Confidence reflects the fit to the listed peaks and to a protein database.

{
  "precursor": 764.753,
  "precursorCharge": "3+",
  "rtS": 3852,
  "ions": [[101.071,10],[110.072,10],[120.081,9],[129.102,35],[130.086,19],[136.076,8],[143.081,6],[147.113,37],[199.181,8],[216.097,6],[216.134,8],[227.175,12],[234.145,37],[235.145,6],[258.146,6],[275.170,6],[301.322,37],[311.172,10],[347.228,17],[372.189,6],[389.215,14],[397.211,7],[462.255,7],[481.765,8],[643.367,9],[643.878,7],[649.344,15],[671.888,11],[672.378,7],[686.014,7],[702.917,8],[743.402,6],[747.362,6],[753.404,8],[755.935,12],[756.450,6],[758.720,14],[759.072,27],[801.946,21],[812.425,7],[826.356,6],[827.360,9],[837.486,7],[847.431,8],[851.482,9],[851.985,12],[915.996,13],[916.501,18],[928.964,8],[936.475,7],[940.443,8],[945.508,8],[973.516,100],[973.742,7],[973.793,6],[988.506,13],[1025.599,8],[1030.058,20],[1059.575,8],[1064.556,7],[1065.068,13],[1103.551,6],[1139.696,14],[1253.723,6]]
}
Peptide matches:
  GNLRVREHPLLGPYVEDLSK [99%]
Modified residues: none | Calculated monoisotopic mass: 2291.2386 Da | Observed mass: 2291.237 Da | Residues the ladder does not order: G1-H8, P13-Y14
Fragment matches: 110.072 (imm. H); 129.102 (y1-H2O); 130.086 (y1-NH3); 136.076 (imm. Y); 147.113 (y1); 199.181 (LL-CO internal); 216.134 (y2-H2O); 227.175 (LL internal); 234.145 (y2); 347.228 (y3); 462.255 (y4); 481.765 (b8²⁺); 643.367 (b11²⁺); 671.888 (b12²⁺); 759.072 (parent-NH3³⁺); 801.946 (b14²⁺); 851.482 (b15²⁺); 851.985 (b15²⁺+i); 915.996 (b16²⁺); 916.501 (b16²⁺+i); 945.508 (b8-NH3); 973.516 (b17²⁺); 1030.058 (b18²⁺); 1059.575 (b9); 1064.556 (b19-H2O²⁺); 1065.068 (b19-NH3²⁺); 1103.551 (y10-NH3)

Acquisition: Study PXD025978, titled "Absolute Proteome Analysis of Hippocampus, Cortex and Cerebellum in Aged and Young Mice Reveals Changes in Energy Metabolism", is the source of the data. Sample: Mus musculus. The sample: strain: C57BL/10J; extract: SDS lysate, MED FASP LysC and trypsin digest. Digestion of the proteins employed trypsin. The instrument in this experiment was Q Exactive HF; ions were fragmented by HCD.